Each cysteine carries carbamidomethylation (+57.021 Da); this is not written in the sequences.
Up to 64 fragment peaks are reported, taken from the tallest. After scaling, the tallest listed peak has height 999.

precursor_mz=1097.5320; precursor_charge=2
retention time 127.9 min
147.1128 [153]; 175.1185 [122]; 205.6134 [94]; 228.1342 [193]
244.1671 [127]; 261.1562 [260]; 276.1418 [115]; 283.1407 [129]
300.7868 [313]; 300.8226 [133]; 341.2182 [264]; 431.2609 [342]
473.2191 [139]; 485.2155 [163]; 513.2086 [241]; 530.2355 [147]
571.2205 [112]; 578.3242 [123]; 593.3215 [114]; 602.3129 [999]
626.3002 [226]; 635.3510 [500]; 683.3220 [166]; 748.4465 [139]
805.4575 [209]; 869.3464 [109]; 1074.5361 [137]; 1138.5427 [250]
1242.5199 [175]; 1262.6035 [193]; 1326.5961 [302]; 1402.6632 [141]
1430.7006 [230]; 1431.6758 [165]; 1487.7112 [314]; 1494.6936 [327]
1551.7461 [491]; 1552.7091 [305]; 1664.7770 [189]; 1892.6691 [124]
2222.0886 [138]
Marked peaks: {"147.11": "y1 +K", "261.16": "y2 +N", "431.26": "y4 +GI", "578.32": "y5 +F", "635.35": "y6 +G", "748.45": "y7 +I", "805.46": "y8 +G", "1138.54": "y11 +GM(ox)E", "1326.60": "y13 +GM", "1494.69": "y15 +PA", "1551.75": "y16 +G", "228.13": "b3 +GIG", "530.24": "b6 +MGN", "1430.70": "y15-CH4SO", "513.21": "b6-NH3", "626.30": "b7-NH3", "683.32": "b8-NH3", "1242.52": "b14-H2O", "283.14": "int. GPAG"}
Sequences that fit:
* GIGMGNLGPAGMGM(ox)EGIGFGINK (prob. 0.95)
* GIGMGNLGPAGM(ox)GMEGIGFGINK (prob. 0.05)
Same sequence; the site is what is uncertain.
PTMs: oxidation on M14; Chemical formula: C93H152N26O29S3; Calculated mass: 2193.0381 Da; Intensity explained: 51%; Backbone bonds with an ion: 13 of 22; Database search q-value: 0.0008; Protein: Heterogeneous nuclear ribonucleoprotein M (Hnrnpm, Q62826); Location: 283-305; Organism: Rattus norvegicus

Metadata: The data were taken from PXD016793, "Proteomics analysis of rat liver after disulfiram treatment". Sample species: Rattus norvegicus. Sample details: strain: Sprague-Dawley; material: liver; treatment: none (standard diet alone); dose: 0 mg/kg body weight; medium: standard diet; time: 12 weeks. The digesting enzyme was trypsin. Acquired on Q Exactive with HCD.